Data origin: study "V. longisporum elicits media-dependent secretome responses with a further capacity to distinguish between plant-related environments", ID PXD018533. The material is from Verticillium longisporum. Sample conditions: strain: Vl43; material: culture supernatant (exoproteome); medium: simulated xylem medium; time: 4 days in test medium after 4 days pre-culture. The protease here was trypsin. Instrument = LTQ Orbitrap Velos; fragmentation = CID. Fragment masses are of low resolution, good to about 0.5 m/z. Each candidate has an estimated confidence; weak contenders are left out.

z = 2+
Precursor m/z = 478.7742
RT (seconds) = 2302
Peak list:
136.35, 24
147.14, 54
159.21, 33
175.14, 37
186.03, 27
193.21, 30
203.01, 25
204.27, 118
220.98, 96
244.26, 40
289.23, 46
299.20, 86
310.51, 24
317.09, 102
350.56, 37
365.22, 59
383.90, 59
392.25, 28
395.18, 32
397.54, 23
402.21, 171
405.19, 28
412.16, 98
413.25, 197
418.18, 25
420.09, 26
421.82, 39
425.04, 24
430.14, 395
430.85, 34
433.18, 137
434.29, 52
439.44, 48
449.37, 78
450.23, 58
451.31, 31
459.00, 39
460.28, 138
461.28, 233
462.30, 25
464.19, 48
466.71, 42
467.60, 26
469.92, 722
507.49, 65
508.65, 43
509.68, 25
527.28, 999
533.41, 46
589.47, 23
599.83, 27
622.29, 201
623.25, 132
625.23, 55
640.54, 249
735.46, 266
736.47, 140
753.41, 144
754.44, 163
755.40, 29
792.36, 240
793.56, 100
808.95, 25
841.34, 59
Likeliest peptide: N[Deamidated]SNIPLIGK, probability 85%; else NSN[Deamidated]IPLIGK, probability 10%
Positional isomers that this scan does not fully resolve.
Molecular formula: C42H73N11O14
Intensity explained: 68%
Bond coverage: 6 of 8
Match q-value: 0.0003
Observed mass: 955.534 Da
What each peak is (first sequence): 527.28 -> y5 | 469.92 -> precursor-H2O^2 | 430.14 -> y4 or b4 | 735.46 -> b7-H2O | 640.54 -> y6 | 792.36 -> b8-H2O | 622.29 -> b6-H2O | 413.25 -> y4-NH3 or b4-NH3 | 402.21 -> a4 | 754.44 -> y7 | 753.41 -> b7 | 736.47 -> b7-H2O 13C | 204.27 -> y2 | 317.09 -> b3 or y3 | 412.16 -> b4-H2O | 299.20 -> y3-H2O or b3-H2O | 841.34 -> y8 | 147.14 -> y1 | 289.23 -> a3 | 175.14 -> a2 | 755.40 -> y7 13C | 203.01 -> b2